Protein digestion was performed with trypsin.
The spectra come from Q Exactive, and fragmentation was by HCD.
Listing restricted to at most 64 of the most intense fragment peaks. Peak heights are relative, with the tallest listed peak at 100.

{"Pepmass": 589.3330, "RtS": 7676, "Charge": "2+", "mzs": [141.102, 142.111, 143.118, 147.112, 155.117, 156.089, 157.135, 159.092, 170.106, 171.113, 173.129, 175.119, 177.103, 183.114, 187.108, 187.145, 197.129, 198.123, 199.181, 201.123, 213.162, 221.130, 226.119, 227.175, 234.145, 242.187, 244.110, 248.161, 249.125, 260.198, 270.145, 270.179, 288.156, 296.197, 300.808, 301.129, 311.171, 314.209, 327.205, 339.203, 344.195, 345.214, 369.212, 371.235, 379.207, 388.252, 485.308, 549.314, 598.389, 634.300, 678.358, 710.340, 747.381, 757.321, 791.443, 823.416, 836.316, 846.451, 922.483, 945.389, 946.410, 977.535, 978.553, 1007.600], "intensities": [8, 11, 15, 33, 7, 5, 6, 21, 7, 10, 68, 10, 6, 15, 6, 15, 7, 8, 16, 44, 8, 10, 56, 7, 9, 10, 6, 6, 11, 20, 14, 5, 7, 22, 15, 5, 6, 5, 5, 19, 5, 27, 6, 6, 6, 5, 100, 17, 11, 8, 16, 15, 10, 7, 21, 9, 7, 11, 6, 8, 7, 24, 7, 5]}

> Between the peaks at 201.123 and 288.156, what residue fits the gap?
A gap of 87.033 fits serine (S), residue mass 87.032.

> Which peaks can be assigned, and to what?
173.129 (a2), 175.119 (y1), 183.114 (b2-H2O), 201.123 (b2), 270.145 (b3-H2O), 288.156 (b3), 369.212 (b4-H2O), 379.207 (y3), 549.314 (y5), 678.358 (y6), 791.443 (y7), 977.535 (y9)

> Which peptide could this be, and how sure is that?
SLSVLEGLGFR
Reliability: confident, 99%

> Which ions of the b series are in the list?
b2 and b3.